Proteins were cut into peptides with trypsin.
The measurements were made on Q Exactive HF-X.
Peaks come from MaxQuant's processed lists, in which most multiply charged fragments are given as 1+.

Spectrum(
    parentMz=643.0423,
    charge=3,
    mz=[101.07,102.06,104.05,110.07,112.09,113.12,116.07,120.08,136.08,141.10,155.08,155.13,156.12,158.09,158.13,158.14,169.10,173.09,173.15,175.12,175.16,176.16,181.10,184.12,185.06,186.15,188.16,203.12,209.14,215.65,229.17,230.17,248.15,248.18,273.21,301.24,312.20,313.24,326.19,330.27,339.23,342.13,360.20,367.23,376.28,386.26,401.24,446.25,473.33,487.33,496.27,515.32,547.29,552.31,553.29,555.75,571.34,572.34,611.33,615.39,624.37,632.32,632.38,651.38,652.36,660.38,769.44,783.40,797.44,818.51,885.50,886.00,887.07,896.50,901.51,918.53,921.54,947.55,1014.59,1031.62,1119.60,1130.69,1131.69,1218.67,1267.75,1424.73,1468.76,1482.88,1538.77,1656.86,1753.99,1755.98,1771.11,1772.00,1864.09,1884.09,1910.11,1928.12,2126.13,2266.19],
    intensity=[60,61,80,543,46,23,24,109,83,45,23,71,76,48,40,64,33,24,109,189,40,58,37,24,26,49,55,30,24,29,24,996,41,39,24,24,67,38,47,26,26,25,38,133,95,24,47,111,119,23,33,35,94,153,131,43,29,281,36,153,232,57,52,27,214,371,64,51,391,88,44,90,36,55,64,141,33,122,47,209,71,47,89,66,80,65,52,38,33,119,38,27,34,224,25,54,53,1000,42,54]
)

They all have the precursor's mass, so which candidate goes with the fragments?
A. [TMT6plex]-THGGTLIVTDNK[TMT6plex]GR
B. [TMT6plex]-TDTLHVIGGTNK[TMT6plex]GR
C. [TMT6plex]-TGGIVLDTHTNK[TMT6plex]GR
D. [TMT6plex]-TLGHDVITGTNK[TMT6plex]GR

B, which is [TMT6plex]-TDTLHVIGGTNK[TMT6plex]GR.

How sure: confident
Identified fragments: y1+ at 175.12, y7+ at 918.53, y8+ at 1031.62, y9+ at 1130.69, y10+ at 1267.75, b2+ at 446.25, b3+ at 547.29, b4+ at 660.38, b5+ at 797.44, b6+ at 896.50, y1-NH3+ at 158.09, y7-NH3+ at 901.51, y8-NH3+ at 1014.59, a4+ at 632.38, a5+ at 769.44, imm(H) at 110.07, imm(R-NH3) at 112.09, whole tag at 230.17